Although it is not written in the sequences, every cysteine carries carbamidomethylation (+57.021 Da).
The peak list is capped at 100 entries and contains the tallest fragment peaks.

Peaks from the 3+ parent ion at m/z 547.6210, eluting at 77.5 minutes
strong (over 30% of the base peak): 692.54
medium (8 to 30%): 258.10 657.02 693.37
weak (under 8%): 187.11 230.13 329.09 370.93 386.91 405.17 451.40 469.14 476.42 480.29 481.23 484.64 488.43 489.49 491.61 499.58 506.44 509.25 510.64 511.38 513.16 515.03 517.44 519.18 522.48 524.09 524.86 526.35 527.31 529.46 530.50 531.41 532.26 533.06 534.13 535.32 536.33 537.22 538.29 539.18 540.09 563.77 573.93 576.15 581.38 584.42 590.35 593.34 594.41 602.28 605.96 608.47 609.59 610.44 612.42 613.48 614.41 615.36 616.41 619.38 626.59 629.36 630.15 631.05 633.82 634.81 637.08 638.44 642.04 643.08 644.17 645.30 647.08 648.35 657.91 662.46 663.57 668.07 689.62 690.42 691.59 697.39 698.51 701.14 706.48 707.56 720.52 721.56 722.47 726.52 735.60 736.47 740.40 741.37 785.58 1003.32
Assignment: AWAWEKEFISFVK
Reliability: confident, 99%
Next best: n/a
Modified residues: none; Molecular formula: C82H113N17O19; Calculated mass: 1639.8399 Da; Precursor mass error: +0.8 ppm; Explained intensity: 33%; Bonds covered: 6 of 12; Source protein: NPC intracellular cholesterol transporter 1 (Npc1, O35604); Position in protein: 580-592; Residues the ladder does not order: A1-W2, W4-E5, K6-E7, S10-K13
Fragment ions:
- 480.29: y(4)+
- 593.34: y(5)+
- 740.40: y(6)+
- 657.02: y(10)++
- 692.54: y(11)++
- 258.10: b(2)+
- 329.09: b(3)+
- 644.17: b(5)+
- 481.23: y(4)+ isotope
- 594.41: y(5)+ isotope

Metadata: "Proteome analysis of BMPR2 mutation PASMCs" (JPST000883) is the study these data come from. Derived from Mus musculus. Conditions of this sample: material: pulmonary artery smooth muscle cells; treatment: hypoxia. Protease for the digest: trypsin. Measurements were performed with Orbitrap Fusion ETD as the instrument. Fragments were measured at unit resolution, so match them within 0.5 m/z.